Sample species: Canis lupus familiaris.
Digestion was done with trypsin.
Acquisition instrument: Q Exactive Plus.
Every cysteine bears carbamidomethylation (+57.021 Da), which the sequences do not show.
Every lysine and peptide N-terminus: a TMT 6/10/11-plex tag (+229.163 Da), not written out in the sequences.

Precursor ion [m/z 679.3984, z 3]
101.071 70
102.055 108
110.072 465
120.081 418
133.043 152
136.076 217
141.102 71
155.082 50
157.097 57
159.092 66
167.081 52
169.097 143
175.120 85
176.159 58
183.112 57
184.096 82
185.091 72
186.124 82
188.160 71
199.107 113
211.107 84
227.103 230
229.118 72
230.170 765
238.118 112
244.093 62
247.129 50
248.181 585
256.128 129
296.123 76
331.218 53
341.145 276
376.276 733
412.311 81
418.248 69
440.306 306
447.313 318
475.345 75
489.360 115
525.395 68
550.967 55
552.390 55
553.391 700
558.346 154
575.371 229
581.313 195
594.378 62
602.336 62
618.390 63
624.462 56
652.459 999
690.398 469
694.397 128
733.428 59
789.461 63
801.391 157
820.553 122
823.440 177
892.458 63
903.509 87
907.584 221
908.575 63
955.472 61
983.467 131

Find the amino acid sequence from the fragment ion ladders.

With m/z 679.3984 and charge 3+, the precursor has a neutral mass of 2035.173 Da.

y series (read from the C-terminus; start 19.018, water plus a proton):
y1 376.276: +357.258 = K(+229.16)
y2 447.313: +71.037 = A
y3 575.371: +128.058 = Q
y4 690.398: +115.027 = D
y5 789.461: +99.063 = V
y6 903.509: +114.048 = N
From the last y ion up to MH+: 1132.67 = residues not identified by this step

b ladder, read from the N-terminal end, beginning with a proton (1.007):
b2 440.306: +439.299 = perhaps L/I + P, after taking off the terminal +229.16 (order unknown)
b3 553.391: +113.085 = L/I
b4 652.459: +99.068 = V
b6 820.553: +168.094 = perhaps A + P (order unknown)
b7 907.584: +87.031 = S

Given the precursor mass, the b ion at 907.584 and the y ion at 903.509 break bonds that are 226.09 apart: perhaps E + P (order unknown)

Sequence with mass gaps: [gap 439.299]LV[gap 168.094]S[gap 226.09]NVDQAK. L stands for leucine or isoleucine, which have the same mass.

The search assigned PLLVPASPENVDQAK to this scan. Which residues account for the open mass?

(tmt)-PL accounts for the 439.299 gap (calc. 439.300).
PA accounts for the 168.094 gap (calc. 168.090).
PE accounts for the 226.09 gap (calc. 226.095).
Total: 2035.172 Da calculated, 2035.173 Da from the precursor.

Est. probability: 0.99
Matched peaks: 376.276 is y1, 447.313 is y2, 575.371 is y3, 690.398 is y4, 789.461 is y5, 903.509 is y6, 440.306 is b2, 553.391 is b3, 652.459 is b4, 820.553 is b6, 907.584 is b7, 558.346 is y3-NH3, 412.311 is a2, 525.395 is a3, 624.462 is a4, 141.102 is int(PA-CO), 157.097 is int(SP-CO), 167.081 is int(SP-H2O), 169.097 is int(PA), 185.091 is int(SP), 199.107 is int(PE-CO), 227.103 is int(PE), 238.118 is int(PAS-H2O), 244.093 is int(EN), 256.128 is int(PAS), 341.145 is int(PEN), 101.071 is Imm-Q, 102.055 is Imm-E, 230.170 is intact tag